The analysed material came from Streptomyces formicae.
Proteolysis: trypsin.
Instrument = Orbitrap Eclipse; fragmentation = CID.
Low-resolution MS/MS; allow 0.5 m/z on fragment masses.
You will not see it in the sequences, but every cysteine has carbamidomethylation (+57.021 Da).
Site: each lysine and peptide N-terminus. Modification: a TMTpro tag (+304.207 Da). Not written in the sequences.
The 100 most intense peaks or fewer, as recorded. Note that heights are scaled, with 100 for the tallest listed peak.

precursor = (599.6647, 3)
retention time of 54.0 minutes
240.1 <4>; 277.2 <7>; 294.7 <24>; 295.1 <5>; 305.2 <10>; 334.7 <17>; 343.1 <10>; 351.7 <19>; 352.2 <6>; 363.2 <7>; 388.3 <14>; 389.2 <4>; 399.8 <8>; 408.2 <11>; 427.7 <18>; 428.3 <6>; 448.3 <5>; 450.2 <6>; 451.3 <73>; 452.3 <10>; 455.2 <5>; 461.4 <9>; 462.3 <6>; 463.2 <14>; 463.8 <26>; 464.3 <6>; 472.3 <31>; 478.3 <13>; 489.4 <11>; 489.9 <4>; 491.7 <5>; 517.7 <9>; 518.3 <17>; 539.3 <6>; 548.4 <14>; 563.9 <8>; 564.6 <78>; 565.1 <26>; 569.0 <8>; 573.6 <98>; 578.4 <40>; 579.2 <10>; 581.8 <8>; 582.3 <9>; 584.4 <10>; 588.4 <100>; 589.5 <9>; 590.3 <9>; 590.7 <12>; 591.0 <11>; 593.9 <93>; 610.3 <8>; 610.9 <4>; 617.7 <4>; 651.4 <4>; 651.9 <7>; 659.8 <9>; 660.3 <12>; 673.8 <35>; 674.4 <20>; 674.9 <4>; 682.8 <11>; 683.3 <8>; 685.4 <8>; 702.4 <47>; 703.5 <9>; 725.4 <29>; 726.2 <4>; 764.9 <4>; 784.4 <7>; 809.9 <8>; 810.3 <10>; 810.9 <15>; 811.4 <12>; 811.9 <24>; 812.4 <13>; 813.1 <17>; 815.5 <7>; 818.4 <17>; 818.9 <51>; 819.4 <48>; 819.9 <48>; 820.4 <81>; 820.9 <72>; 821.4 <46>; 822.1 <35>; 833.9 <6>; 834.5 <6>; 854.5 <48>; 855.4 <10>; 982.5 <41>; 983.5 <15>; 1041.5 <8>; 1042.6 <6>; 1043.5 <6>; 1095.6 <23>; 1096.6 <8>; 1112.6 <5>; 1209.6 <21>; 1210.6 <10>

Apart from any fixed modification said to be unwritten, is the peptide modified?
No reportable modification.

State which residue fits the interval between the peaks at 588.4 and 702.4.
The distance between the peaks is 114.0, which fits the residue mass of asparagine (N), 114.0.

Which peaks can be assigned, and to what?
- 451.3: y1
- 588.4: y2
- 702.4: y3
- 351.7: y3^2
- 815.5: y4
- 408.2: y4^2
- 472.3: y5^2
- 610.3: y7^2
- 578.4: b3
- 725.4: b4
- 854.5: b5
- 427.7: b5^2
- 982.5: b6
- 491.7: b6^2
- 1095.6: b7
- 548.4: b7^2
- 1209.6: b8
- 673.8: b9^2
- 539.3: b7-H2O^2
- 593.9: precursor-H2O^3
- 452.3: y1 13C
- 579.2: b3 13C
- 589.5: y2 13C
- 703.5: y3 13C
- 855.4: b5 13C
- 983.5: b6 13C
- 1096.6: b7 13C
- 1210.6: b8 13C

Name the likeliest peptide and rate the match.
- GSEFEQINHK | almost certain

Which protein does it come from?
Alkyl hydroperoxide reductase C (KY5_5158c, A0A291QF84), residues 22 to 31.

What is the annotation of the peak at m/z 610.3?
The ion y7^2 gives the peak at m/z 610.3; it corresponds to the last 7 residues (FEQINHK), charge 2+.

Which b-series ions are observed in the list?
b3, b4, b5, b6, b7, b8 and b9.

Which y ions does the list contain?
y1, y2, y3, y4, y5 and y7.